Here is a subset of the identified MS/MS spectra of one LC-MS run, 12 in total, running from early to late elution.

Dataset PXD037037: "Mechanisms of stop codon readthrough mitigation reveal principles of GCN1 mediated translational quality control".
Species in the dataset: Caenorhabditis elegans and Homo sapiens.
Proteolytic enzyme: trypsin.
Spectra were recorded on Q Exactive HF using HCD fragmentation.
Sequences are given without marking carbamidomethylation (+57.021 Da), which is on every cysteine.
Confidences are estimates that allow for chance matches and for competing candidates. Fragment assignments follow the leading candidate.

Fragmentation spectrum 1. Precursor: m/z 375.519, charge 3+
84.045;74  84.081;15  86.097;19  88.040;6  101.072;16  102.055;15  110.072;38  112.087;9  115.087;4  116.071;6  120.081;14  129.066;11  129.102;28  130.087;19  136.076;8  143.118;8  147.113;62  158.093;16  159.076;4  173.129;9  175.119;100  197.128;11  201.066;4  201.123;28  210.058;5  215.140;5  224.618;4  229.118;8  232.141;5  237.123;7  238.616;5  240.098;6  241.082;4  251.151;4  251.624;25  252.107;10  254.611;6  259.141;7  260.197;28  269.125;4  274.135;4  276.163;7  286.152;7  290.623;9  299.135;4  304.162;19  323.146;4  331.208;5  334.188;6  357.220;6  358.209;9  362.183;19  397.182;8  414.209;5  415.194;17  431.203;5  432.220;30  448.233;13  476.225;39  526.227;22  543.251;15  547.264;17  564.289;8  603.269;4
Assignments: y1 +R 175.119 | y2 +E 304.162 | y3 +Q 432.220 | y1-NH3 158.093 | y2-H2O 286.152 | y3-H2O 414.209 | y3-NH3 415.194 | y4-NH3 543.251 | b3-H2O 362.183 | b4-H2O 476.225 | b4-H2O²⁺ 238.616 | b5-H2O 547.264 | b5-H2O²⁺ 274.135 | a1 102.055 | a2 215.140 | int. HNA 323.146 | imm. E-H2O 84.045 | imm. L/I 86.097 | imm. Q 101.072 | imm. H 110.072 | imm. R-NH3 112.087
ID: ELHNAQQER, probable
Elemental formula: C45H73N17O17 | Share of listed intensity explained: 50% | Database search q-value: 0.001

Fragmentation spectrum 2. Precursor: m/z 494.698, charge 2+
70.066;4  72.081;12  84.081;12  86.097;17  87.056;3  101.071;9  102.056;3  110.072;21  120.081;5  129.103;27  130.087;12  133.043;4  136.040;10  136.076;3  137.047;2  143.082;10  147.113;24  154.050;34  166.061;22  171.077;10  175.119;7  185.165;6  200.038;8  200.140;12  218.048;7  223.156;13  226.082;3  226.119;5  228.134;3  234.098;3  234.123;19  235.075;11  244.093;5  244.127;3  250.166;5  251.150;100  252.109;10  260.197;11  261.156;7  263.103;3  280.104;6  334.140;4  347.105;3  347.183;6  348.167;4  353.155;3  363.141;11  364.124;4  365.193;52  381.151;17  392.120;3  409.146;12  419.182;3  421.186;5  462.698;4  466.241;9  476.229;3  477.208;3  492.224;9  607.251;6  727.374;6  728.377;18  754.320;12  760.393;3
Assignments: y1 +K 147.113 | y2 +N 261.156 | y3 +C 421.186 | y4 +A 492.224 | y5 +D 607.251 | y6 +F 754.320 | b2 +SM(ox) 235.075 | y1-H2O 129.103 | y1-NH3 130.087 | y2-NH3 244.127 | b2-CH4SO 171.077 | parent-CH4SO²⁺ 462.698 | imm. K-NH3 84.081 | imm. N 87.056 | imm. F 120.081 | imm. C(cam) 133.043
ID: SM(ox)FDACNK, probable
Elemental formula: C39H61N11O15S2 | Share of listed intensity explained: 22% | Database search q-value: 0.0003

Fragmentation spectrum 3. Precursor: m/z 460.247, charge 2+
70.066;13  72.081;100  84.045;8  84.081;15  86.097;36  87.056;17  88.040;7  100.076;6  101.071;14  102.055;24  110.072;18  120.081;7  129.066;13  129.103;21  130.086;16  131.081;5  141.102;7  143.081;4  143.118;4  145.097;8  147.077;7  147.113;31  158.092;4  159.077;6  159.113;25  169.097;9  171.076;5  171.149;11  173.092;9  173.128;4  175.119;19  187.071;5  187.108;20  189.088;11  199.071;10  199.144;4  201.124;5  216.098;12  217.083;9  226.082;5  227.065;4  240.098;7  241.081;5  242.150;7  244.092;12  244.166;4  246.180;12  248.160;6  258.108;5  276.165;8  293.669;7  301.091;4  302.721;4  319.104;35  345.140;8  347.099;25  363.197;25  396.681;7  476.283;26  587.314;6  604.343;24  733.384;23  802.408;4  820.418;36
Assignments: y1 +R 175.119 | y2 +T 276.165 | y3 +S 363.197 | y4 +L 476.283 | y5 +Q 604.343 | y6 +E 733.384 | y7 +S 820.418 | b2 +VS 187.108 | y1-NH3 158.092 | y5-NH3 587.314 | y5-H2O²⁺ 293.669 | y7-H2O 802.408 | b2-H2O 169.097 | a2 159.113 | int. ST-H2O 171.076 | int. LS-CO 173.128 | int. ST 189.088 | int. SE-H2O 199.071 | int. LS 201.124 | int. SE 217.083 | int. EQ-H2O 240.098 | int. QL 242.150 | int. EQ 258.108 | int. SEQ 345.140 | imm. V 72.081 | imm. E-H2O 84.045 | imm. L/I 86.097 | imm. Q 101.071 | imm. E 102.055
ID: VSEQLSTR, secure
Elemental formula: C37H66N12O15 | Share of listed intensity explained: 57% | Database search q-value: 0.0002

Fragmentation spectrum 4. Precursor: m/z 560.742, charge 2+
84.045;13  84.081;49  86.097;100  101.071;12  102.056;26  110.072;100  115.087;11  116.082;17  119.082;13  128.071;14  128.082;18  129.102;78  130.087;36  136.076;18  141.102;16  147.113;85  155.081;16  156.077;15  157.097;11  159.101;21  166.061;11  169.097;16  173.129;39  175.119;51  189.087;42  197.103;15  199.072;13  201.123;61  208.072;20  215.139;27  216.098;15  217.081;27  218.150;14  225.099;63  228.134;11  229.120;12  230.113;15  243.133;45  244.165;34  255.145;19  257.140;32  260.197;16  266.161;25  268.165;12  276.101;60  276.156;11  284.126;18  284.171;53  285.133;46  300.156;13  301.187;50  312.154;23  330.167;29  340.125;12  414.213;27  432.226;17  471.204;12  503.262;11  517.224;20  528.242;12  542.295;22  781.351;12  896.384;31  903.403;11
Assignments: y1 +K 147.113 | y2 +P 244.165 | y3 +G 301.187 | y4 +M 432.226 | y5 +A 503.262 | y7 +YD 781.351 | y8 +D 896.384 | y9²⁺ +H 517.224 | b2 +SH 225.099 | b3 +D 340.125 | y1-H2O 129.102 | y1-NH3 130.087 | y4-H2O 414.213 | a2 197.103 | imm. K-NH3 84.081 | imm. H 110.072 | imm. Y 136.076
ID: SHDYDAMGPK, secure
Elemental formula: C47H69N13O17S | Share of listed intensity explained: 37% | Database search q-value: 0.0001

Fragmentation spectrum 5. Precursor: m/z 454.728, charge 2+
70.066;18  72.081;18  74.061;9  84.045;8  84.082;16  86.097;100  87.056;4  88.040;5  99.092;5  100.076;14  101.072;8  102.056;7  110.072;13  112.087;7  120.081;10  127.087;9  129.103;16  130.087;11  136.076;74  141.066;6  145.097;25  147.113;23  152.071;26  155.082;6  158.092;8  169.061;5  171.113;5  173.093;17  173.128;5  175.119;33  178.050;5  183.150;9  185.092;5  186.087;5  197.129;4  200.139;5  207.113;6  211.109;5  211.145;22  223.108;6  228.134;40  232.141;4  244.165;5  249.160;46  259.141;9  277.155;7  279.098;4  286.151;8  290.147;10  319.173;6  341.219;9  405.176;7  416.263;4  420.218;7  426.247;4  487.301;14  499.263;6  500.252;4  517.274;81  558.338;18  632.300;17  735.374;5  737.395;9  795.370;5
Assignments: y1 +R 175.119 | y2 +G 232.141 | y3 +S 319.173 | y4 +T 420.218 | y5 +P 517.274 | y5²⁺ 259.141 | y6 +D 632.300 | y7 +Y 795.370 | b2 +LY 277.155 | y1-NH3 158.092 | y5-H2O 499.263 | y5-NH3 500.252 | a2 249.160 | int. YD 279.098 | imm. P 70.066 | imm. T 74.061 | imm. L/I 86.097 | imm. D 88.040 | imm. R-NH3 112.087 | imm. Y 136.076
ID: LYDPTSGR, secure
Elemental formula: C39H61N11O14 | Share of listed intensity explained: 49% | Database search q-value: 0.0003

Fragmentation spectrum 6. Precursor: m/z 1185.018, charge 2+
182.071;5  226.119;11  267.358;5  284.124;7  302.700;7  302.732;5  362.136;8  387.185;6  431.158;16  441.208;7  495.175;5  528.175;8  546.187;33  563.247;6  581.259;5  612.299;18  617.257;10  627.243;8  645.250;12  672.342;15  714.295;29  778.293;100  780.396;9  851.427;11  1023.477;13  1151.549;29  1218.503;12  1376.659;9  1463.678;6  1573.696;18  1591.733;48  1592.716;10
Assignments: y4 495.175 | y7 +PGE 778.293 | y11 1218.503 | b3 +KEE 387.185 | b5 +PQ 612.299 | b7 +PA 780.396 | b8 +A 851.427 | b10 +GD 1023.477 | b13 +QPQ 1376.659 | b14 +S 1463.678 | b15 +Q 1591.733 | y7-CH4SO 714.295 | int. PQ 226.119 | int. PGE 284.124 | int. M(ox)DV 362.136 | int. PGEM(ox) 431.158 | int. QPQS 441.208 | int. PGEM(ox)D 546.187
ID: KEEPQPAAGDQPQSQPGEM(ox)DVD, probable
Elemental formula: C96H149N27O41S | Share of listed intensity explained: 71% | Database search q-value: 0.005

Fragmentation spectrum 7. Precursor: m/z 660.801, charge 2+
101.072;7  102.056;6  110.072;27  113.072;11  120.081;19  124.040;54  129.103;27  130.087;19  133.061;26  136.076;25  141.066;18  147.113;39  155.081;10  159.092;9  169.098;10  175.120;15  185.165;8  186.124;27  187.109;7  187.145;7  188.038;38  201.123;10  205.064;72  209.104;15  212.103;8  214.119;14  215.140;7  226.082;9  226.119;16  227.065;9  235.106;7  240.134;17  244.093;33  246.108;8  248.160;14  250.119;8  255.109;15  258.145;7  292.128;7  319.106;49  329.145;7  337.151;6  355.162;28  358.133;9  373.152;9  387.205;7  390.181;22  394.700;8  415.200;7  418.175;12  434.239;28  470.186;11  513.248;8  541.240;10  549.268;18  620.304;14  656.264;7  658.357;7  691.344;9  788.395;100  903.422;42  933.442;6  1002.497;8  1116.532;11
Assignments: y1 +K 147.113 | y2 +T 248.160 | y3 +W 434.239 | y4 +D 549.268 | y5 +A 620.304 | y6 +A 691.344 | y7 +P 788.395 | y7²⁺ 394.700 | y8 +D 903.422 | y9 +V 1002.497 | y10 +N 1116.532 | b2 +GM(ox) 205.064 | b3 +N 319.106 | b4 +V 418.175 | y1-H2O 129.103 | y1-NH3 130.087 | b2-CH4SO 141.066 | b3-CH4SO 255.109 | a4 390.181 | int. PA 169.098 | int. NV-CO 186.124 | int. NV 214.119 | int. PAA 240.134 | int. NVD 329.145 | int. DPAA 355.162 | int. ADW 373.152 | int. PAADW 541.240 | imm. W 159.092
ID: GM(ox)NVDPAADWTK, secure
Elemental formula: C56H85N15O20S | Share of listed intensity explained: 58% | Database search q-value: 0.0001

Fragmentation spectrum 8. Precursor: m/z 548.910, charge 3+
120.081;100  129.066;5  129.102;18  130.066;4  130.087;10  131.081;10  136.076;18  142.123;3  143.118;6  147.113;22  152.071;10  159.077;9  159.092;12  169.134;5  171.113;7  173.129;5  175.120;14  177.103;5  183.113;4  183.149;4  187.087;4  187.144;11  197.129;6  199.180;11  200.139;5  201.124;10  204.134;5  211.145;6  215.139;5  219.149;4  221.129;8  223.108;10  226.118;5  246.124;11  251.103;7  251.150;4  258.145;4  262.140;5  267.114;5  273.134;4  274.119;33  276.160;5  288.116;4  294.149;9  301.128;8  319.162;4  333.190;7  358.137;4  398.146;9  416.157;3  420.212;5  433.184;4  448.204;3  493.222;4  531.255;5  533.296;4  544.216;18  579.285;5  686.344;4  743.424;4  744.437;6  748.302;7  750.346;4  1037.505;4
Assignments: y1 +K 147.113 | y2 +M(ox) 294.149 | y6 750.346 | b2 +HY 301.128 | b3 +D 416.157 | b4 +Q 544.216 | b6 +FG 748.302 | y1-H2O 129.102 | y1-NH3 130.087 | y6-CH4SO 686.344 | y9-CH4SO 1037.505 | b3-H2O 398.146 | a2 273.134 | int. NDQ 358.137 | imm. F 120.081 | imm. Y 136.076
ID: HYDQFGFNDQVM(ox)K, secure
Elemental formula: C73H101N19O23S | Share of listed intensity explained: 43% | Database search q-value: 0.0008

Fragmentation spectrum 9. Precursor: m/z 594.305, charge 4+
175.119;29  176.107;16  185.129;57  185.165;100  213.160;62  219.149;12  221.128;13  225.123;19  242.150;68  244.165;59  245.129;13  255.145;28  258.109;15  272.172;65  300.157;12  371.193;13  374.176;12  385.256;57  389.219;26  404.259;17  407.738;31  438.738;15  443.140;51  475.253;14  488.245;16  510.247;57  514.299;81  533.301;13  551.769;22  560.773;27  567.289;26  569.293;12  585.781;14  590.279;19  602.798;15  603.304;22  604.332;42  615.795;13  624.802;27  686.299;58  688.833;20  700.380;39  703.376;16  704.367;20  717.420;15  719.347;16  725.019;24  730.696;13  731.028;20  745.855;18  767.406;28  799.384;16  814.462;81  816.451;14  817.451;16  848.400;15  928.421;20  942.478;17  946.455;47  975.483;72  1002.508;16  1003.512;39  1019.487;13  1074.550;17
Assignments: y1 +R 175.119 | y2 +P 272.172 | y3 +I 385.256 | y4 +E 514.299 | y5 +W 700.380 | y7 +QN 942.478 | y18³⁺ 730.696 | b2 +LA 185.129 | y2-NH3 255.145 | int. PTRPD 567.289 | y18³⁺ isotope 731.028
ID: LAPTRPDLSHDTQQNWEIPR, probable
Elemental formula: C103H160N32O33 | Share of listed intensity explained: 23% | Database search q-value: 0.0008

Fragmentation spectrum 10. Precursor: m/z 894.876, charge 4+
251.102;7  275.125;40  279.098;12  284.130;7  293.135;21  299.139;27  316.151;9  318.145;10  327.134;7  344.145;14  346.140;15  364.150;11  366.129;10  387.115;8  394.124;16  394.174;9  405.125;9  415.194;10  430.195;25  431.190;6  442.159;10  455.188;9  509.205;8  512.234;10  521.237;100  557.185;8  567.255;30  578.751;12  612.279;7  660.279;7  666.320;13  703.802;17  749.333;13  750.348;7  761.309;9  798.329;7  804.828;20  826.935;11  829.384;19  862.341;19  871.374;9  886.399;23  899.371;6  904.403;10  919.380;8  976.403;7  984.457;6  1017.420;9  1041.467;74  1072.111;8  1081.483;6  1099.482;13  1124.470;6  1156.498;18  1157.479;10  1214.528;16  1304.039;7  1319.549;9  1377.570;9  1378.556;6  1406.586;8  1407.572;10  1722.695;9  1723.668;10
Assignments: y2 +HH 293.135 | y3 +H 430.195 | y4 +H 567.255 | y4²⁺ 284.130 | y5 +V 666.320 | y6 +Y 829.384 | y6²⁺ 415.194 | y8 +PD 1041.467 | y8²⁺ 521.237 | y9 +D 1156.498 | y9²⁺ 578.751 | y10 +Y 1319.549 | y10²⁺ 660.279 | y11 +S 1406.586 | y11²⁺ 703.802 | y12²⁺ +D 761.309 | y13²⁺ +S 804.828 | y14 +D 1723.668 | y14²⁺ 862.341 | y16²⁺ +DL 976.403 | y26³⁺ 1017.420 | b3 +EAY 364.150 | y2-H2O 275.125 | y8-H2O²⁺ 512.234 | b3-H2O 346.140 | b4-H2O 509.205 | b12-H2O 1407.572 | b15-H2O 1722.695 | int. SY 251.102 | int. YD 279.098 | int. YY-CO 299.139 | int. SLD 316.151 | int. YY 327.134 | int. DDL 344.145 | int. DSY 366.129 | int. YDD 394.124 | int. DSDS 405.125 | int. YYD 442.159 | int. TSHE 455.188 | int. YYDD 557.185 | int. PDYVH 612.279 | int. PDYVHH 749.333
ID: EAYYDDLTSHETSLDLDSDSYDPDYVHHHH, secure
Elemental formula: C155H210N40O59 | Share of listed intensity explained: 78% | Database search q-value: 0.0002

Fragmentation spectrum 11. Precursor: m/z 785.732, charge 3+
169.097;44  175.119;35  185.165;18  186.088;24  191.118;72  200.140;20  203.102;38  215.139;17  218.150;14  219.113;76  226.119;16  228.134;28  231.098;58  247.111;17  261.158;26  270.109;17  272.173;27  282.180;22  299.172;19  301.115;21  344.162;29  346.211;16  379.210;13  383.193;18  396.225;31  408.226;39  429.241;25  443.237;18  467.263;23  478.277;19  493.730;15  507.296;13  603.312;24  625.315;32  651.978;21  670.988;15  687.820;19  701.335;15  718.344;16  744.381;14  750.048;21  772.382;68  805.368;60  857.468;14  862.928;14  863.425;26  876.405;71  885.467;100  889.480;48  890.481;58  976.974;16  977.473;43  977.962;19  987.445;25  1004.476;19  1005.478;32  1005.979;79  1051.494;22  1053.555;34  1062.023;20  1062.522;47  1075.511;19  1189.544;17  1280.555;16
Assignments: y2 +AK 218.150 | y3 +Q 346.211 | y5 +EQ 603.312 | y6 +D 718.344 | y7 +S 805.368 | y8 +A 876.405 | y9 +Q 1004.476 | y10 +A 1075.511 | y11 +N 1189.544 | b4 379.210 | b5 +V 478.277 | b6 +M(ox) 625.315 | b7 +F 772.382 | b8 +I 885.467 | b8²⁺ 443.237 | b10 +PA 1053.555 | b19²⁺ 1005.478 | y2-H2O 200.140 | y9-NH3 987.445 | y9-H2O²⁺ 493.730 | a8 857.468 | int. IPA 282.180 | int. ALN 299.172 | int. PALN 396.225 | int. PALNA 467.263
ID: ALHGVM(ox)FIPALNAQASDEQQAK, secure
Elemental formula: C102H163N29O33S | Share of listed intensity explained: 39% | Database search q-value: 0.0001

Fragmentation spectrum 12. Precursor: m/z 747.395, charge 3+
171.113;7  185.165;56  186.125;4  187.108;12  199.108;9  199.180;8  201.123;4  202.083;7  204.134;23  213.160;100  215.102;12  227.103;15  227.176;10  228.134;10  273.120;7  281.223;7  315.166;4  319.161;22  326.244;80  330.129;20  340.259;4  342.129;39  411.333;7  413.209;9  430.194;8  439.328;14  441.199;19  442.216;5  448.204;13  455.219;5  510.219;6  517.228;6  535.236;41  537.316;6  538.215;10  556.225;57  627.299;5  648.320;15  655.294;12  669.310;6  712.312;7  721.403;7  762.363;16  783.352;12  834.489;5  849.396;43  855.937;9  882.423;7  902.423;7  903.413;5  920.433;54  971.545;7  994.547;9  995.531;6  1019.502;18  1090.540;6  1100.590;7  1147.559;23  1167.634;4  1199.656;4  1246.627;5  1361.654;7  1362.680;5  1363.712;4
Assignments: y2 +GK 204.134 | y3 +D 319.161 | y4 +E 448.204 | y5 +S 535.236 | y6 +L 648.320 | y7 +N 762.363 | y8 +S 849.396 | y9 +A 920.433 | y10 +V 1019.502 | y11 +A 1090.540 | y12 +G 1147.559 | y13 +V 1246.627 | y14 +D 1361.654 | b2 +VI 213.160 | b3 +L 326.244 | b4 +L 439.328 | b9 994.547 | y2-H2O 186.125 | y2-NH3 187.108 | y4-H2O 430.194 | y5-H2O 517.228 | y9-H2O 902.423 | y9-NH3 903.413 | a2 185.165 | a4 411.333 | int. AV 171.113 | int. PE-CO 199.108 | int. IL-CO 199.180 | int. LS 201.123 | int. SN 202.083 | int. DV 215.102 | int. PE 227.103 | int. IL 227.176 | int. NL 228.134 | int. ASN 273.120 | int. SNL 315.166 | int. DVD 330.129 | int. ILL 340.259 | int. PED 342.129 | int. PEDV 441.199 | int. PEDVD 556.225 | int. PEDVDV 655.294
ID: VILLPEDVDVGAVASNLSEDGK, secure
Elemental formula: C97H162N24O36 | Share of listed intensity explained: 85% | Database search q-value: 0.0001